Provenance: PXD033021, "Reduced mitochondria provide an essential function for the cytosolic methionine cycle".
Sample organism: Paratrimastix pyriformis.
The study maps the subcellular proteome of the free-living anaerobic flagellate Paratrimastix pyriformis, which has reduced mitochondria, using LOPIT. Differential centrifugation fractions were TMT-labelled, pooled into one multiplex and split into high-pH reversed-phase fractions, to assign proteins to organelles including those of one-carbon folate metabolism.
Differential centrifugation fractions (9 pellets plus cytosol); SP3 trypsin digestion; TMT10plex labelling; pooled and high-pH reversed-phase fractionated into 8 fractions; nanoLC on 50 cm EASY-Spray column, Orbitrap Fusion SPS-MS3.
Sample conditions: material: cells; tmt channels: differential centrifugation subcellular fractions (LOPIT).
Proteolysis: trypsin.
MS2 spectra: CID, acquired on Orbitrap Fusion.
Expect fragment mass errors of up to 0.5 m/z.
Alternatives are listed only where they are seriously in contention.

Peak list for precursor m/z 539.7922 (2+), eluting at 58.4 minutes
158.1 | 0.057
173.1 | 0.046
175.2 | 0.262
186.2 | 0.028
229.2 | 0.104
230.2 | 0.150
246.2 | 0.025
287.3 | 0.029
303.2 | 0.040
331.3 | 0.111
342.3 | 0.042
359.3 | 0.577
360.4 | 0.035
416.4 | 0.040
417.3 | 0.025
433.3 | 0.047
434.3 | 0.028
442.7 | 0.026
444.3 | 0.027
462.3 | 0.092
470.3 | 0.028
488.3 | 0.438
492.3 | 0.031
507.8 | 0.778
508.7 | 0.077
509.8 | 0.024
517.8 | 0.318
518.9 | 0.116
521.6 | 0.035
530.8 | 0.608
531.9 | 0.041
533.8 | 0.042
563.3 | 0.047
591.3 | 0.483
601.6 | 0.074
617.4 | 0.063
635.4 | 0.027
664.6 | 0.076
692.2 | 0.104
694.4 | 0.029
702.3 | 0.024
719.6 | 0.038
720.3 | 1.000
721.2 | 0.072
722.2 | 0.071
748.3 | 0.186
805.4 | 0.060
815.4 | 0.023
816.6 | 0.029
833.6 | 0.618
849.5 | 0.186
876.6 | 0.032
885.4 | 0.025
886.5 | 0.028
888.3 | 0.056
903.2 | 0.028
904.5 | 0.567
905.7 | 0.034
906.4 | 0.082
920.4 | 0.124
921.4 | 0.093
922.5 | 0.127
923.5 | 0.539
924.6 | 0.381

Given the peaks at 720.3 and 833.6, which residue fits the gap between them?
Taking the difference yields 113.3, in agreement with leucine or isoleucine (L/I), residue mass 113.1.

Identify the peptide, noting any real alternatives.
[+229.1629]-TMEEIAR (99%)

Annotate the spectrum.
m/z 720.3: b4
m/z 833.6: b5
m/z 530.8: prec-H2O(2+)
m/z 359.3: y3
m/z 904.5: b6
m/z 591.3: b3
m/z 488.3: y4
m/z 175.2: y1
m/z 748.3: y6
m/z 331.3: b1
m/z 229.2: y2-NH3
m/z 462.3: b2
m/z 721.2: b4 isotope
m/z 617.4: y5
m/z 805.4: a5
m/z 158.1: y1-NH3
m/z 563.3: a3
m/z 342.3: y3-NH3
m/z 303.2: a1
m/z 360.4: y3 isotope
m/z 905.7: b6 isotope
m/z 470.3: y4-H2O
m/z 886.5: b6-H2O
m/z 444.3: b2-H2O
m/z 246.2: y2
m/z 702.3: b4-H2O
m/z 815.4: b5-H2O

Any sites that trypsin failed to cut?
None.